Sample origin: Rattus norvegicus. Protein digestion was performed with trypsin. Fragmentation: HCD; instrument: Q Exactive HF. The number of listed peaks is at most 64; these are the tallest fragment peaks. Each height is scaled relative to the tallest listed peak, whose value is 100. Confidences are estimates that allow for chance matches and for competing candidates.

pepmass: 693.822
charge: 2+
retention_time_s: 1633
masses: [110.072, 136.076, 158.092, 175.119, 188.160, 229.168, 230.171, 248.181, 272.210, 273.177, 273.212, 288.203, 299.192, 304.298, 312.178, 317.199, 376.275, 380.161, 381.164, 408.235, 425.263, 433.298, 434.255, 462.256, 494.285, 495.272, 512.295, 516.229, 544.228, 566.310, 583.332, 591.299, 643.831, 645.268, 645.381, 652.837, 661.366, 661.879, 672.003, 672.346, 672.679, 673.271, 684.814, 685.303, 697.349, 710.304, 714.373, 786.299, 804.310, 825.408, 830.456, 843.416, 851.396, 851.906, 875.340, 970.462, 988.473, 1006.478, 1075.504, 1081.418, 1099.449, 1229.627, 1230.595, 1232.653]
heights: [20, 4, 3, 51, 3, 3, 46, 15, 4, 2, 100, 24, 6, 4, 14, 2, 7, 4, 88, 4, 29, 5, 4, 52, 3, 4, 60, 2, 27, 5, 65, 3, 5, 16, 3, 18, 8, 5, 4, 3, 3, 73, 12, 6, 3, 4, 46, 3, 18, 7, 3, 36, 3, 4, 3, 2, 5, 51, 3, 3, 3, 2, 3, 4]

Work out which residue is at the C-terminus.
That is arginine (R).

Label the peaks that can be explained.
y1	175.12
y2	288.20
y3	425.26
y4	512.30
y5	583.33
y6	714.37
y7	843.42
y8	1006.48
b1	381.16
b2	544.23
b3	673.27
b4	804.31
b5	875.34
b7	1099.45
y1-NH3	158.09
y3-NH3	408.24
y4-H2O	494.29
y4-NH3	495.27
y5-NH3	566.31
y6-NH3	697.35
y7-H2O	825.41
y8-H2O	988.47
b4-H2O	786.30
a2	516.23
parent-H2O²⁺	684.81
parent-NH3²⁺	685.30
imm H	110.07
imm Y	136.08
whole tag	230.17

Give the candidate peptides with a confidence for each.
[TMT6plex]-C[Trioxidation]YEMASHLR 0.90

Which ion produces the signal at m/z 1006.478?
m/z 1006.478 corresponds to y8, i.e. the last 8 residues (YEMASHLR), charge 1+.

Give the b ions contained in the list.
b1, b2, b3, b4, b5 and b7.

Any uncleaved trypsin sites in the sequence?
There are none.